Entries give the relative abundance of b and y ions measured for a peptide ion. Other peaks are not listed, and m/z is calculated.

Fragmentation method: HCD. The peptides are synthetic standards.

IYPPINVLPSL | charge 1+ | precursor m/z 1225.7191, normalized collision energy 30
219.134  15 (y2),
277.155  99 (b2),
316.187  162 (y3),
374.207  22 (b3),
429.271  77 (y4),
471.260  88 (b4),
584.344  29 (b5),
698.387  64 (b6),
797.456  396 (b7),
852.519  15 (y8),
910.540  321 (b8),
949.572  999 (y9)

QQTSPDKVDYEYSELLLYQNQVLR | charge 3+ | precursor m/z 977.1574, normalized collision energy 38
175.119  448 (y1),
257.124  76 (b2),
288.203  193 (y2),
358.172  76 (b3),
387.271  113 (y3),
445.204  89 (b4),
515.330  132 (y4),
629.373  291 (y5),
630.377  76 (y10++),
646.294  87 (b11++),
657.284  47 (b6),
757.432  419 (y6),
884.447  73 (b8),
920.495  999 (y7),
999.474  108 (b9),
1033.579  783 (y8),
1146.663  350 (y9),
1162.537  65 (b10),
1259.747  122 (y10),
1291.580  131 (b11),
1388.790  48 (y11),
1475.822  42 (y12)

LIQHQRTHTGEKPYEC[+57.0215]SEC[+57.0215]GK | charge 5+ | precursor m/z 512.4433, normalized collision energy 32
147.113  180 (y1),
204.134  154 (y2),
227.175  139 (b2),
364.165  426 (y3),
370.639  56 (y6++),
493.208  208 (y4),
565.218  82 (y9++),
580.240  999 (y5),
606.980  63 (b15+++),
651.339  200 (b11++),
660.323  82 (b16+++),
689.639  145 (y17+++),
722.298  119 (y12++),
735.325  287 (y18+++),
740.270  332 (y6),
772.821  101 (y13++),
869.313  107 (y7),
1129.429  101 (y9)

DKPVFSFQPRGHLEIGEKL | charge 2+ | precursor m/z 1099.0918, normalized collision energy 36
244.129  347 (b2),
260.197  915 (y2),
341.182  114 (b3),
389.239  123 (y3),
440.250  145 (b4),
446.261  573 (y4),
559.345  460 (y5),
587.319  147 (b5),
674.351  72 (b6),
688.388  168 (y6),
698.860  287 (b12++),
755.402  111 (b13++),
762.420  105 (y13++),
801.472  82 (y7),
805.936  78 (y14++),
819.923  218 (b14++),
876.465  71 (b15++),
879.470  187 (y15++),
904.976  83 (b16++),
929.005  80 (y16++),
949.478  64 (b8),
969.497  122 (b17++),
977.531  999 (y17++),
995.552  66 (y9),
1033.545  266 (b18++),
1041.578  306 (y18++),
1202.632  61 (b10),
1248.706  605 (y11),
1376.765  133 (y12),
1396.712  122 (b12),
1523.833  95 (y13)

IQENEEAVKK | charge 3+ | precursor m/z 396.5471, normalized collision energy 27
147.113  999 (y1),
242.150  240 (b2),
275.208  606 (y2),
445.313  323 (y4),
473.746  472 (y8++),
485.235  381 (b4),
537.775  351 (y9++),
574.356  355 (y5)

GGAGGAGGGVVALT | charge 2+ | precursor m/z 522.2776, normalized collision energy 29
115.050  21 (b2),
120.066  762 (y1),
186.087  132 (b3),
233.150  318 (y2),
243.109  104 (b4),
300.130  110 (b5),
304.187  43 (y3),
371.167  158 (b6),
403.255  26 (y4),
428.189  19 (b7),
485.210  18 (b8),
542.232  51 (b9),
641.300  373 (b10),
740.369  591 (b11),
811.406  999 (b12),
924.490  123 (b13)

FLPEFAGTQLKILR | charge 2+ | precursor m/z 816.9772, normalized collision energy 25
175.119  18 (y1),
261.160  37 (b2),
288.203  12 (y2),
358.213  3 (b3),
401.287  15 (y3),
487.255  7 (b4),
500.319  3 (y9++),
529.382  11 (y4),
573.853  29 (y10++),
634.324  12 (b5),
638.375  9 (y11++),
642.466  10 (y5),
686.901  999 (y12++),
705.361  15 (b6),
743.443  27 (y13++),
762.382  3 (b7),
770.525  12 (y6),
863.430  2 (b8),
871.572  12 (y7),
928.594  60 (y8),
991.488  19 (b9),
999.631  47 (y9),
1104.572  3 (b10),
1146.699  28 (y10),
1232.667  3 (b11),
1275.742  10 (y11),
1345.751  4 (b12),
1372.795  60 (y12),
1458.836  2 (b13)

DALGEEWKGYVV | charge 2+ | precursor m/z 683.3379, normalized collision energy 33
118.086  354 (y1),
187.071  999 (b2),
217.155  323 (y2),
300.155  361 (b3),
357.177  100 (b4),
486.219  76 (b5),
565.334  335 (y5),
615.262  174 (b6),
751.414  254 (y6),
880.456  113 (y7),
929.436  93 (b8),
986.458  470 (b9),
1009.499  128 (y8),
1066.520  578 (y9),
1149.521  599 (b10)

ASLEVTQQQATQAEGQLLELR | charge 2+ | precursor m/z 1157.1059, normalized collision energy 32
175.119  400 (y1),
272.160  148 (b3),
288.203  572 (y2),
401.203  589 (b4),
417.246  519 (y3),
500.271  277 (b5),
530.330  361 (y4),
601.319  154 (b6),
643.414  323 (y5),
729.378  131 (b7),
771.472  116 (y6),
828.494  830 (y7),
857.436  118 (b8),
957.536  598 (y8),
985.495  87 (b9),
1028.573  786 (y9),
1056.532  114 (b10),
1156.632  470 (y10),
1257.680  890 (y11),
1328.717  999 (y12),
1356.675  53 (b13),
1456.775  659 (y13),
1584.834  484 (y14),
1712.893  245 (y15),
1813.940  340 (y16),
1913.009  41 (y17)

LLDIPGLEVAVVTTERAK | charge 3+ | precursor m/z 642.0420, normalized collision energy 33
147.113  20 (y1),
218.150  4 (y2),
227.175  215 (b2),
342.202  617 (b3),
374.251  29 (y3),
402.732  6 (y7++),
452.267  10 (y8++),
455.286  13 (b4),
487.785  5 (y9++),
503.294  26 (y4),
537.319  13 (y10++),
601.841  23 (y11++),
604.341  58 (y5),
609.361  4 (b6),
658.383  31 (y12++),
686.893  46 (y13++),
705.389  184 (y6),
735.420  999 (y14++),
791.962  59 (y15++),
804.457  244 (y7),
849.475  69 (y16++),
851.487  6 (b8),
903.526  194 (y8),
906.017  18 (y17++),
950.556  3 (b9),
974.563  298 (y9),
1073.631  140 (y10),
1202.674  93 (y11),
1315.758  9 (y12),
1372.779  32 (y13),
1469.832  26 (y14)